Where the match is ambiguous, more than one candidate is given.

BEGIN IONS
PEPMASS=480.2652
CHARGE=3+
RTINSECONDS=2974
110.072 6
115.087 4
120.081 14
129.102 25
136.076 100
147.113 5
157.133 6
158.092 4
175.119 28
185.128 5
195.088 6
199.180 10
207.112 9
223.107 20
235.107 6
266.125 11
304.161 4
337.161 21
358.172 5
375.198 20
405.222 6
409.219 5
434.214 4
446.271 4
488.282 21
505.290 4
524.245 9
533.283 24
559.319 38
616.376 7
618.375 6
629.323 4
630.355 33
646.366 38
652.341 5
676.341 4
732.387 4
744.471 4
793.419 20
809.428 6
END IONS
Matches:
1. GHAAPVLYAALAER	99%
Modified residues: none
Molecular formula: C65H103N19O18
Monoisotopic mass: 1437.7728 Da
Precursor error: +0.6 ppm
Explained intensity: 78%
Cleavages seen: 12 of 13
Neutral mass: 1437.774 Da
Stretches of unproven order: G1-H2
Marked peaks:
110.072  Imm-H
136.076  Imm-Y
157.133  int(AL-CO)
158.092  y1-NH3
175.119  y1
185.128  int(AL)
195.088  b2
207.112  int(YA-CO)
235.107  int(YA)
266.125  b3
304.161  y2
337.161  b4
358.172  y3-NH3
375.198  y3
405.222  b8^2+
434.214  b5
488.282  y4
505.290  a6
533.283  b6
559.319  y5
618.375  a7
630.355  y6
646.366  b7
793.419  y7
809.428  b8

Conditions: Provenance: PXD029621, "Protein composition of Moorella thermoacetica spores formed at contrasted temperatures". Sample organism: Moorella thermoacetica ATCC 39073. Experimental condition: strain: ATCC 39073; material: spores; treatment: sporulation at 55 °C; medium: meat liver agar; extract: total spore protein extract. Proteolysis: trypsin. Recorded with HCD fragmentation (instrument: Exactive Plus).